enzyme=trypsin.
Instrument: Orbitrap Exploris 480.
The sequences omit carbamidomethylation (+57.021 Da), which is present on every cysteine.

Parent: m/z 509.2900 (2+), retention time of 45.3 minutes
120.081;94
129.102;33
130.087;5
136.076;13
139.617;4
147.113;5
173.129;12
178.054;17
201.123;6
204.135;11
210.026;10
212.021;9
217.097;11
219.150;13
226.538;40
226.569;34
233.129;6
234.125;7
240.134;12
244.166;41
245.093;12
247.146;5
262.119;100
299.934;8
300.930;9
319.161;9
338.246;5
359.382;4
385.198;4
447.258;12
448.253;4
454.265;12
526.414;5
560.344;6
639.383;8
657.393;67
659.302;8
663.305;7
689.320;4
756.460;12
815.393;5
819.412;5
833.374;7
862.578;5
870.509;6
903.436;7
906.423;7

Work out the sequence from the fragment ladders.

Given a precursor m/z of 509.2900 and a charge of 2+, the neutral mass equals 1016.565 Da.

y ladder (C-terminus first), start = water + proton (19.018):
y1 147.113: +128.095 = K
y2 204.135: +57.022 = G
y3 319.161: +115.026 = D
y4 447.258: +128.097 = K
y5 560.344: +113.086 = L/I
y6 657.393: +97.049 = P
y7 756.460: +99.067 = V
y8 870.509: +114.049 = N
From the end of the y ladder to the whole peptide (MH+): 147.06 = F

The peptide FNVPLKDGK is the match, with a theoretical mass of 1016.565 Da. Caveat: nothing in these steps tells L from I.

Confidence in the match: almost certain, 99%
Peaks accounted for:
immonium F 120.081
y1-H2O 129.102
y1-NH3 130.087
y1 147.113
y2 204.135
a2 234.125
b2-NH3 245.093
b2 262.119
y3 319.161
y4 447.258
int(PLKD) 454.265
y5 560.344
y6-H2O 639.383
y6 657.393
y7 756.460
y8 870.509